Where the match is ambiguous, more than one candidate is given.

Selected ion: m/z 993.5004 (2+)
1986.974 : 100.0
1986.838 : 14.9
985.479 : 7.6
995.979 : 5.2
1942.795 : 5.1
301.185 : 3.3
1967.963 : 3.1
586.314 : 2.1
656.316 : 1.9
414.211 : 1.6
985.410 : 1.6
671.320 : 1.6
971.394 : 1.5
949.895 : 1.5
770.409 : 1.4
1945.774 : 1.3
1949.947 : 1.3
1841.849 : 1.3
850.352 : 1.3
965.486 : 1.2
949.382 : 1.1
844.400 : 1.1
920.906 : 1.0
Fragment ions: 414.21 is b3, 656.32 is b5, 985.48 is y9-NH3
Match: LHYNQLSQAELDELANK
Conf.: 0.60

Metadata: Organism(s): Mus musculus. Experimental condition: material: sperm from caudal epididymis; time: 8 weeks old; multiplexed genotypes: Tmem232 knockout and wild type. Proteolysis: trypsin. MS instrument: timsTOF Pro. The peak lists were processed by MaxQuant, which moves fragments of known charge to their 1+ m/z.